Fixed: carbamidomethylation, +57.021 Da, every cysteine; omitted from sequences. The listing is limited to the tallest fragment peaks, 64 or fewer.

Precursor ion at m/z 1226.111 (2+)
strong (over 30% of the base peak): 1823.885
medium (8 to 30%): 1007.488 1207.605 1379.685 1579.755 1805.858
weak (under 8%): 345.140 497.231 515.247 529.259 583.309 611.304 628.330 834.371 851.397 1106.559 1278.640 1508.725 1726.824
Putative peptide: VATENIPFAETATVGVW(diox)INSGSR, 80%
Annotation:
1823.885  y17
1007.488  y9
1379.685  y13
1579.755  y15
1805.858  y17-H2O
1207.605  y11
1508.725  y14
834.371  y7-NH3
1278.640  y12
1726.824  y16
1106.559  y10
628.330  b6
851.397  y7
515.247  b5
611.304  b6-NH3
497.231  b5-H2O
345.140  internal TEN

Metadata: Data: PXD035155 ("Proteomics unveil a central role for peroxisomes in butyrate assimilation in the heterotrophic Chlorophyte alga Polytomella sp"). Organism of origin: Polytomella sp. SAG 198.80. Sample conditions: strain: SAG 198.80; material: cells; medium: HBP medium with butyrate (1 gC/L); time: exponential growth phase. The enzyme used for digestion was trypsin. The spectra were recorded on Q Exactive HF.